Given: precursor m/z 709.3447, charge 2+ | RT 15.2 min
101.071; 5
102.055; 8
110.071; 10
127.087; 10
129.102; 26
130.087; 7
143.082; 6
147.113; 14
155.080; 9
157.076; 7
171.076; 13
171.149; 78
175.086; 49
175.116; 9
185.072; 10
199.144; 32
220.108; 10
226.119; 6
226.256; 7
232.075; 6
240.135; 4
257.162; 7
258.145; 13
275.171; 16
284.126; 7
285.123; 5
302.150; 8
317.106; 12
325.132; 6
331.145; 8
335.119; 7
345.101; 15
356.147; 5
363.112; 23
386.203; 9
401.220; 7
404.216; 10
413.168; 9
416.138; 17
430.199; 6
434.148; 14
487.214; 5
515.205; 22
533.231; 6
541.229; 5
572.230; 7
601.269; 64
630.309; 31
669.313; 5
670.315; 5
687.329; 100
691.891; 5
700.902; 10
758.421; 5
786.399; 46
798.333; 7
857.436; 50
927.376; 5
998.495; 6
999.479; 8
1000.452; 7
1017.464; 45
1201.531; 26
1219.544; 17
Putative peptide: VVW[Oxidation]C[Carbamidomethyl]AVGPEEQK
Confidence in the match: 0.90
Next best: n/a
Chemical formula: C62H96N16O20S; Monoisotopic mass: 1416.6708 Da; Precursor mass error: +2.9 ppm; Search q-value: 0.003; Measured neutral mass: 1416.675 Da
Marked peaks: 147.11 y1; 275.17 y2; 404.22 y3; 630.31 y5; 687.33 y6; 786.40 y7; 857.44 y8; 1017.46 y9; 1219.54 y10; 199.14 b2; 401.22 b3; 129.10 y1-H2O; 130.09 y1-NH3; 257.16 y2-H2O; 258.15 y2-NH3; 386.20 y3-H2O; 669.31 y6-H2O; 1000.45 y9-NH3; 1201.53 y10-H2O; 601.27 y10-H2O 2+; 171.15 a2; 127.09 internal-GP-CO; 155.08 internal-GP; 232.08 internal-C[Carbamidomethyl]A; 284.13 internal-GPE; 302.15 internal-VW[Oxidation]; 331.15 internal-C[Carbamidomethyl]AV; 335.12 internal-W[Oxidation]C[Carbamidomethyl]-CO; 356.15 internal-PEE; 363.11 internal-W[Oxidation]C[Carbamidomethyl]; 413.17 internal-GPEE; 434.15 internal-W[Oxidation]C[Carbamidomethyl]A; 101.07 imm(Q); 102.06 imm(E)

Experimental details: The protease used was trypsin. The spectra were recorded on Orbitrap Exploris 480.